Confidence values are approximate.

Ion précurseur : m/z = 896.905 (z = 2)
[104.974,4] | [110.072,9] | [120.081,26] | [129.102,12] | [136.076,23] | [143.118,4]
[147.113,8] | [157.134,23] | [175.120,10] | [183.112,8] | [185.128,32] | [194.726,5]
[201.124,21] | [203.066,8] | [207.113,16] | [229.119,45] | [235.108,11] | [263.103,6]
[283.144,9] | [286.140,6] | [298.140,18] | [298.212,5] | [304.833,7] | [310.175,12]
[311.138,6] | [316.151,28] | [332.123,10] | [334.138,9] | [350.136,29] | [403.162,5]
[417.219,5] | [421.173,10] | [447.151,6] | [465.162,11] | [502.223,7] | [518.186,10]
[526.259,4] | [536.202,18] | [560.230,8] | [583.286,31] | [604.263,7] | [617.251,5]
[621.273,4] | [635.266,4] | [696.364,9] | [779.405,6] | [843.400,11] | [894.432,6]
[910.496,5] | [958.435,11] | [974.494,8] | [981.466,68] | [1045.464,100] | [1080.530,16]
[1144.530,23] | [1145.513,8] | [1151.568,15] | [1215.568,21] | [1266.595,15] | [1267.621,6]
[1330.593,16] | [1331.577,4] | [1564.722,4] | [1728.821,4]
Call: IDSFDAVSDM[+15.9949]IGSTYR 99%
Modified residues: oxidation on M10; Theoretical neutral mass: 1791.7985 Da; From protein: Gluconokinase (gntK, P12011); Taxon: Bacillus subtilis
Peak annotations: 175.120 y1 +R; 526.259 y4 +STY; 583.286 y5 +G; 696.364 y6 +I; 843.400 y7 +M[+15.9949]; 958.435 y8 +D; 1045.464 y9 +S; 1144.530 y10 +V; 1215.568 y11 +A; 1330.593 y12 +D; 229.119 b2 +ID; 316.151 b3 +S; 779.405 y7-64; 894.432 y8-64; 981.466 y9-64; 1080.530 y10-64; 1151.568 y11-64; 1266.595 y12-64; 298.140 b3-18; 560.230 b5-18; 201.124 a2; 203.066 int DS; 207.113 int SF-28; 235.108 int SF; 263.103 int FD; 286.140 int DAV; 332.123 int DSF-18; 334.138 int FDA; 350.136 int DSF; 421.173 int SFDA; 465.162 int DSFD; 120.081 F immonium; 136.076 Y immonium

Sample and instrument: Sample from Bacillus subtilis subsp. subtilis str. 168. The sample: strain: 168. Proteolysis was carried out with trypsin. Note that the instrument was Q Exactive.